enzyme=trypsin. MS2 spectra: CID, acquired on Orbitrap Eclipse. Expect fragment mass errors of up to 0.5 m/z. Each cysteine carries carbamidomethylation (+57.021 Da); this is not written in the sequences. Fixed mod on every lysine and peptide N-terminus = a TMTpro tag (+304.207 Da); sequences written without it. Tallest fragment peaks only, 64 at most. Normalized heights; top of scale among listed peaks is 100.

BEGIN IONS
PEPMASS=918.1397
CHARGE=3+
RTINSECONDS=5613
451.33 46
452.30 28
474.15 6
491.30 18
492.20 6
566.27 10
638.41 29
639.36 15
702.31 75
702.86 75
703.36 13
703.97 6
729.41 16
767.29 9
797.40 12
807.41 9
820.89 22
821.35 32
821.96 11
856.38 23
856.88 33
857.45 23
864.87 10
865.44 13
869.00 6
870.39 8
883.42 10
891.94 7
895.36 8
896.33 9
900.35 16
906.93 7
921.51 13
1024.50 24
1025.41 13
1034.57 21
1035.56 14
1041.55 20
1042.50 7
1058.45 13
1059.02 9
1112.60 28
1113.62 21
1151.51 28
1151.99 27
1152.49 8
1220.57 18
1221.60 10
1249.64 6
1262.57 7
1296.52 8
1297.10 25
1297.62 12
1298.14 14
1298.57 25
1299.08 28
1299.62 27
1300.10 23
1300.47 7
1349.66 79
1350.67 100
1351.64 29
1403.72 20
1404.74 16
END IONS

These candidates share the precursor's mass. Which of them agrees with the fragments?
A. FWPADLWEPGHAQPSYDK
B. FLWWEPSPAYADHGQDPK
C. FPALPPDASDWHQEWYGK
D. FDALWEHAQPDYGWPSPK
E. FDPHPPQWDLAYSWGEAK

A fits best. Matched b and y ions per candidate: 19 for A, 4 for B, 9 for C, 9 for D and 4 for E.

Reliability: 99%
Fragment annotation:
b(8): 1349.66
y(10)^2: 702.86
y(1): 451.33
b(12)^2: 856.88
b(11)^2: 821.35
b(2): 638.41
b(17)^2 or y(17)^2: 1151.51
y(7): 1112.60
y(6)-NH3: 1024.50
y(7) isotope: 1113.62
b(6): 1034.57
y(10): 1403.72
y(6): 1041.55
b(7): 1220.57
y(3): 729.41
y(10) isotope: 1404.74
b(2) isotope: 639.36
b(6) isotope: 1035.56
y(6)-NH3 isotope: 1025.41
b(5): 921.51
b(7) isotope: 1221.60
y(2): 566.27
y(6) isotope: 1042.50
y(8): 1249.64